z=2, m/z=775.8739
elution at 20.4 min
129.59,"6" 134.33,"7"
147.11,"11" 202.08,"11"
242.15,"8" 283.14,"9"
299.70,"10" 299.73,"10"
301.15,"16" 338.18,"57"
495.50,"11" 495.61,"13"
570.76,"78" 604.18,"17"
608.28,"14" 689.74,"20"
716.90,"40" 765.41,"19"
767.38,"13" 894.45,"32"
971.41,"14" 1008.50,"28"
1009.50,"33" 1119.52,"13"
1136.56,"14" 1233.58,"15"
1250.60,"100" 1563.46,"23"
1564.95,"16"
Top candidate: NSVNQNEQTEFIK, almost certain, 99%
Modifications: none
Precursor mass error: -2.6 ppm
Bonds covered: 7 of 12
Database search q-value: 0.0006
Protein match: Uncharacterized protein (SS50377_13628, V6LP52)
Position in protein: 495-507
Precursor neutral mass: 1549.733 Da
What each peak is: 147.11 is y(1) | 202.08 is b(2) | 283.14 is b(3)-H2O | 301.15 is b(3) | 765.41 is y(6) | 894.45 is y(7) | 1008.50 is y(8) | 1009.50 is y(8) isotope | 1119.52 is y(9)-NH3 | 1136.56 is y(9) | 1233.58 is y(10)-NH3 | 1250.60 is y(10)

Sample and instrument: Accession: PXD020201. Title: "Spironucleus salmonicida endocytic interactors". The sample under study is from Spironucleus salmonicida. Experimental condition: extract: native anti-HA co-immunoprecipitation eluate. Protease for the digest: trypsin. The instrument was Orbitrap Fusion Lumos.